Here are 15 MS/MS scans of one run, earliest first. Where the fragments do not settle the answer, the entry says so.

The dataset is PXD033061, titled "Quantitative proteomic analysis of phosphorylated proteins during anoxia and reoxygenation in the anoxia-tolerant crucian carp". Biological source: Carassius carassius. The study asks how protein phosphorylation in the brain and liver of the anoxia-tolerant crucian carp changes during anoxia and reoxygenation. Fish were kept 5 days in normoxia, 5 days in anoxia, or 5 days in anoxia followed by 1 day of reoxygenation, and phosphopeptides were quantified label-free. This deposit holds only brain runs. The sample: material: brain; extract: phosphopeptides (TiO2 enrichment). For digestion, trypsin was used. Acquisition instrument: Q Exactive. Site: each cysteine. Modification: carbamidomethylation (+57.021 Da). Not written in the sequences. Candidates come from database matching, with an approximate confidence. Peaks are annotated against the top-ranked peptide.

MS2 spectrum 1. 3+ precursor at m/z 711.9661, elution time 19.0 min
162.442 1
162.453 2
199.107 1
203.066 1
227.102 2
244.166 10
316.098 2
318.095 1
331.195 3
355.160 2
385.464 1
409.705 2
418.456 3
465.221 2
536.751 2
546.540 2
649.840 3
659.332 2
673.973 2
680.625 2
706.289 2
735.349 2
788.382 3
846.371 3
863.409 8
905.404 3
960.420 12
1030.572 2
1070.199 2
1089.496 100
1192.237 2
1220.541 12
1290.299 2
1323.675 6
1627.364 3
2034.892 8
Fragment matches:
244.166 y(2)
331.195 y(3)
659.332 y(6)
788.382 y(7)
960.420 y(9)
409.705 b(7)-H3PO4^2+
706.289 precursor-NH3^3+
Match: KTKFDS[+79.9663]EEEGDEEQASPK, 0.60; KT[+79.9663]KFDSEEEGDEEQASPK, 0.30
Same sequence; the site is what is uncertain.

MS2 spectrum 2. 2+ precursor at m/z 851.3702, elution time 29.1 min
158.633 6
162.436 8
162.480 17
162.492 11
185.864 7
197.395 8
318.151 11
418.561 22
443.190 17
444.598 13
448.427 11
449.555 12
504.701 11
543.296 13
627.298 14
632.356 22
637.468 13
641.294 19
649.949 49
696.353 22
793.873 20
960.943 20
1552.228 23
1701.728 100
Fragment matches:
443.190 y(4)
641.294 y(6)
318.151 b(3)
696.353 b(6)
632.356 b(6)-CH4SO
1701.728 precursor
Match: IM[+15.9949]GLHQPST[+79.9663]PTHSAE, 0.45; IM[+15.9949]GLHQPS[+79.9663]TPTHSAE, 0.40
Same sequence; the site is what is uncertain.

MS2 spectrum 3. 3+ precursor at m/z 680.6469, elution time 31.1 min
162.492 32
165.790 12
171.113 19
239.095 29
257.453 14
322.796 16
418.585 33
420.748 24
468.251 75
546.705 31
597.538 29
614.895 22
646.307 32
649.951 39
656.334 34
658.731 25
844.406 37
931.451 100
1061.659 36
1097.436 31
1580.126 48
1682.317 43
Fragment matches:
468.251 y(4)
656.334 y(6)
844.406 y(8)
931.451 y(9)
171.113 b(2)
Match: AVSQQTS[+79.9663]VDISSTTSPHSK, 0.40; AVS[+79.9663]QQTSVDISSTTSPHSK, 0.30; AVSQQT[+79.9663]SVDISSTTSPHSK, 0.20
Same sequence; the site is what is uncertain.

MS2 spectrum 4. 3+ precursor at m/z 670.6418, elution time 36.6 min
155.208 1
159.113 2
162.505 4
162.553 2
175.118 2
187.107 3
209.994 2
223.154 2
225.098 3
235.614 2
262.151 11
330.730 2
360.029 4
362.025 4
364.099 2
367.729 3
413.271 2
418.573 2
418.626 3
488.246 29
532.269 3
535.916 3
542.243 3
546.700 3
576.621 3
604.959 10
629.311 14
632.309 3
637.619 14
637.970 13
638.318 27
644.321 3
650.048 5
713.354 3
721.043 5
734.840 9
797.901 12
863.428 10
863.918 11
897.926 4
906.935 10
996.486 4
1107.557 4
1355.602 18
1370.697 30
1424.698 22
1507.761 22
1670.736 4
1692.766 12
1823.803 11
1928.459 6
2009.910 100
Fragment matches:
175.118 y(1)
262.151 y(2)
488.246 y(4)
1355.602 y(11)
734.840 y(12)^2+
1692.766 y(14)
1823.803 y(15)
637.619 y(16)^3+
187.107 b(2)
542.243 b(5)
629.311 y(11)-H3PO4^2+
1370.697 y(12)-H3PO4
1507.761 y(13)-H3PO4
797.901 y(14)-H3PO4^2+
863.428 y(15)-H3PO4^2+
906.935 y(16)-H3PO4^2+
1424.698 b(13)-H3PO4
159.113 a(2)
2009.910 precursor
225.098 int. SH
Match: VSMSHITTLRDNS[+79.9663]PESR, 0.85; VSMSHIT[+79.9663]TLRDNSPESR, 0.05; VSMSHITT[+79.9663]LRDNSPESR, 0.05
Same sequence; the site is what is uncertain.

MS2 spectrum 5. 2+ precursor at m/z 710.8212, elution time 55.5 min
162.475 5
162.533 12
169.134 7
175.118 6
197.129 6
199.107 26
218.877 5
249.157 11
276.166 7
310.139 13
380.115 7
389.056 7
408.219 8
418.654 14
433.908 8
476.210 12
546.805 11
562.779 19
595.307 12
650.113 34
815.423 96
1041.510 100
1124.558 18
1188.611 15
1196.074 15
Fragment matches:
175.118 y(1)
276.166 y(2)
815.423 y(7)
408.219 y(7)^2+
1041.510 y(9)
199.107 b(2)
1124.558 y(10)-H3PO4
562.779 y(10)-H3PO4^2+
Match: TPT[+79.9663]PEPAELETR, 0.90

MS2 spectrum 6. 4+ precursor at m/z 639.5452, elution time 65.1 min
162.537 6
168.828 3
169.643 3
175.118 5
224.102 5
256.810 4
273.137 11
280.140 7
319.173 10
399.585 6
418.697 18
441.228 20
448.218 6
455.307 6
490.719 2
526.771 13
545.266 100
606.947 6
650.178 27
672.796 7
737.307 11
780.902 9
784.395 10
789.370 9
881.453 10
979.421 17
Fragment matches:
175.118 y(1)
319.173 y(3)
448.218 y(4)
545.266 y(5)
273.137 y(5)^2+
979.421 y(9)
280.140 b(3)
737.307 b(8)
784.395 y(8)-H3PO4
881.453 y(9)-H3PO4
441.228 y(9)-H3PO4^2+
672.796 b(14)-H2O^2+
Match: AAHMGPGDGPVKEDLTPGS[+79.9663]LPESGR, 0.90

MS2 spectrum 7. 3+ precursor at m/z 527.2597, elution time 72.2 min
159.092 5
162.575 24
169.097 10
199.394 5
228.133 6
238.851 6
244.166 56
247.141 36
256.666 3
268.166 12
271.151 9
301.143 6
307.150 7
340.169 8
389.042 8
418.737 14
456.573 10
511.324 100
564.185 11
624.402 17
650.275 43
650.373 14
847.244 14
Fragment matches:
244.166 y(2)
511.324 y(5)
624.402 y(6)
271.151 b(2)
340.169 b(3)-H3PO4
307.150 b(5)-H3PO4^2+
169.097 int. PA
268.166 int. PAV
159.092 imm W
Match: RNS[+79.9663]WSSSALPAVPK, 0.25; RNSWSSS[+79.9663]ALPAVPK, 0.25; RNSWSS[+79.9663]SALPAVPK, 0.20; RNSWS[+79.9663]SSALPAVPK, 0.20
Same sequence; the site is what is uncertain.

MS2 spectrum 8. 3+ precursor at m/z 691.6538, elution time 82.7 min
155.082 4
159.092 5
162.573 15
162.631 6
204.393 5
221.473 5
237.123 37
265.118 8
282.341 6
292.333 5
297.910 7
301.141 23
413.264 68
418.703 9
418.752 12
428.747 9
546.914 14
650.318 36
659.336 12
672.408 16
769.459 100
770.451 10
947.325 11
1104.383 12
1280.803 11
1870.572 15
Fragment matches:
672.408 y(7)
769.459 y(8)
428.747 y(9)^2+
265.118 b(2)
1104.383 b(8)
237.123 a(2)
155.082 int. PG
159.092 imm W
Match: TYFS[+79.9663]HWSDLSPGSGPVKK, 0.45; TYFSHWS[+79.9663]DLSPGSGPVKK, 0.30; TYFSHWSDLS[+79.9663]PGSGPVKK, 0.05; TY[+79.9663]FSHWSDLSPGSGPVKK, 0.05
Same sequence; the site is what is uncertain.

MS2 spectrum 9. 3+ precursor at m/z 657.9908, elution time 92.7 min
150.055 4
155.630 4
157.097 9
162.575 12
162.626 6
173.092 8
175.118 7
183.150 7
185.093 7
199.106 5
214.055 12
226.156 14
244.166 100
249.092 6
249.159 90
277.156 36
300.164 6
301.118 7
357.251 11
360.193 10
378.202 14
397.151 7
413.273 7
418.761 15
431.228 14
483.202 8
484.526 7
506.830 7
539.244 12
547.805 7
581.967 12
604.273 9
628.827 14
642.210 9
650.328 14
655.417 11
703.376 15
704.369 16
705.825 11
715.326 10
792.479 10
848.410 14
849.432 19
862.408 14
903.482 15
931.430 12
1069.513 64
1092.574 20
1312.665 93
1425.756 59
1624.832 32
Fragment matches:
244.166 y(2)
357.251 y(3)
655.417 y(6)
792.479 y(7)
705.825 y(13)^2+
848.410 y(16)^2+
277.156 b(2)
378.202 b(3)
226.156 y(2)-H2O
1092.574 y(11)-H3PO4
1312.665 y(13)-H3PO4
1425.756 y(14)-H3PO4
360.193 b(3)-H2O
431.228 b(4)-H2O
249.159 a(2)
173.092 int. TA
Match: LYTAIGYSGS[+79.9663]SHNLALPK, 0.35; LYTAIGYSGSS[+79.9663]HNLALPK, 0.30; LYTAIGYS[+79.9663]GSSHNLALPK, 0.25
Same sequence; the site is what is uncertain.

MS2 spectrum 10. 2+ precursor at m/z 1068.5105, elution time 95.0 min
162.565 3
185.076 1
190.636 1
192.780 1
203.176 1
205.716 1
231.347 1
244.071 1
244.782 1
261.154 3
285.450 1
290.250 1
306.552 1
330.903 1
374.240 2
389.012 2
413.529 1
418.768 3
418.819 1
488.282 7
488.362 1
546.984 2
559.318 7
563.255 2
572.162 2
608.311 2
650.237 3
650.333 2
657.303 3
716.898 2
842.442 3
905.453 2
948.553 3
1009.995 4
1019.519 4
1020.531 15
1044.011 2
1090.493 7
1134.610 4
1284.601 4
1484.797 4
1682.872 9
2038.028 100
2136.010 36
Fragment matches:
261.154 y(2)
374.240 y(3)
488.282 y(4)
559.318 y(5)
948.553 y(8)
1134.610 y(10)
1484.797 y(14)
1682.872 y(16)
1090.493 b(13)-H3PO4
1019.519 precursor-H3PO4^2+
2136.010 precursor
Match: ASAGS[+79.9663]PTGGHVADIYLANLNK, 0.65; AS[+79.9663]AGSPTGGHVADIYLANLNK, 0.20
Same sequence; the site is what is uncertain.

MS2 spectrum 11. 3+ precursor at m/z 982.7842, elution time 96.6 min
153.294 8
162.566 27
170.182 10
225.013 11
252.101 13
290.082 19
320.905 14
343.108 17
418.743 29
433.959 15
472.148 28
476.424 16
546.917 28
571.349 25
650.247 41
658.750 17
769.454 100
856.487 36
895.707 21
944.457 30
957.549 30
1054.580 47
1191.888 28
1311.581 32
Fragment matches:
571.349 y(5)
769.454 y(7)
856.487 y(8)
957.549 y(9)
1054.580 y(10)
290.082 b(2)
1311.581 b(11)
343.108 b(3)-H2O
472.148 b(4)-H2O
Match: ECAEILLQHGCPSETS[+79.9663]PTSPTPVLSR, 0.70; ECAEILLQHGCPS[+79.9663]ETSPTSPTPVLSR, 0.10; ECAEILLQHGCPSET[+79.9663]SPTSPTPVLSR, 0.10
Same sequence; the site is what is uncertain.

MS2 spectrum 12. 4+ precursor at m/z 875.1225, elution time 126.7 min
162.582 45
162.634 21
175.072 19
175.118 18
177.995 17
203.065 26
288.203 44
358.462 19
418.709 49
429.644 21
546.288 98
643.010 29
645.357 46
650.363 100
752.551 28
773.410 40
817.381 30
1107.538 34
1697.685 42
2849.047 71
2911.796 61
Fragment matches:
175.118 y(1)
288.203 y(2)
546.288 y(4)
645.357 y(5)
773.410 y(6)
203.065 b(2)
175.072 a(2)
Match: DSDDDEEVVHVDRDHFM[+15.9949]DEFFEQVEEIR, 0.60

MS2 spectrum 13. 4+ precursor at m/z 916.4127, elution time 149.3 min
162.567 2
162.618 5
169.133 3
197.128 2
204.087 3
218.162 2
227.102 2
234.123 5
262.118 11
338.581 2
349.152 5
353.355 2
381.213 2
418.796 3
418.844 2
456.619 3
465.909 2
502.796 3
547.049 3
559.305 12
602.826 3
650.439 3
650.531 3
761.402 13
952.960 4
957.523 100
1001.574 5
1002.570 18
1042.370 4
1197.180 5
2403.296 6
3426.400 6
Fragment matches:
559.305 y(5)
761.402 y(7)
957.523 y(9)
262.118 b(2)
349.152 b(3)
234.123 a(2)
169.133 int. PV-CO
197.128 int. PV
Match: NFSPLATDIMSHTCGSLDES[+79.9663]ADYLPVTTPSVEK, 0.15; NFSPLATDIMS[+79.9663]HTCGSLDESADYLPVTTPSVEK, 0.10; NFSPLATDIMSHTCGS[+79.9663]LDESADYLPVTTPSVEK, 0.10; NFSPLAT[+79.9663]DIMSHTCGSLDESADYLPVTTPSVEK, 0.05
Same sequence; the site is what is uncertain.

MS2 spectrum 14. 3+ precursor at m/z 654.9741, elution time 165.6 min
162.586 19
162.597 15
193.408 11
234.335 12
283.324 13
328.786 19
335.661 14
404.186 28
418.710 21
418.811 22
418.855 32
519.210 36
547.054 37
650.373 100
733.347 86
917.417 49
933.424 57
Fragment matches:
404.186 y(3)
519.210 y(4)
733.347 y(6)
933.424 y(8)
917.417 b(8)
Match: DCNIITEAIAETLDNDR, 0.90

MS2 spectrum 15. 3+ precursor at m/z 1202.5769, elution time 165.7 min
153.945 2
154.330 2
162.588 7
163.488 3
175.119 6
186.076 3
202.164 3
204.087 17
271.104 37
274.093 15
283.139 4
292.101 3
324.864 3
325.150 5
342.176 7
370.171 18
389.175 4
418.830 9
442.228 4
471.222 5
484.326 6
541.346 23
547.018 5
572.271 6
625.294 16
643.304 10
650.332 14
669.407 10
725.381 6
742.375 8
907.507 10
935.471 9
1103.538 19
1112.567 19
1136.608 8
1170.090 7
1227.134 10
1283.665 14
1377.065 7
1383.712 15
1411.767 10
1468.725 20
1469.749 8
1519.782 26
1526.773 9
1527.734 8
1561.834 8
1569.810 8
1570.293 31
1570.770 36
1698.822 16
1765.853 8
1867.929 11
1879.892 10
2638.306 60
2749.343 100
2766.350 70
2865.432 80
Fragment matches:
175.119 y(1)
484.326 y(4)
541.346 y(5)
669.407 y(6)
907.507 y(8)
1136.608 y(10)
1283.665 y(11)
1411.767 y(12)
1526.773 y(13)
1698.822 y(15)
1112.567 y(20)^2+
1170.090 y(21)^2+
2638.306 y(24)
2766.350 y(25)
1383.712 y(25)^2+
2865.432 y(26)
1468.725 y(27)^2+
1569.810 y(29)^2+
2749.343 y(25)-NH3
271.104 b(3)-H3PO4
370.171 b(4)-H3PO4
471.222 b(5)-H3PO4
572.271 b(6)-H3PO4
643.304 b(7)-H3PO4
742.375 b(8)-H3PO4
283.139 int. QGP
Match: S[+79.9663]NSVTTAVQADLDLLEGLGDDQFTQTHQGPIVR, 0.70; SNS[+79.9663]VTTAVQADLDLLEGLGDDQFTQTHQGPIVR, 0.25
Same sequence; the site is what is uncertain.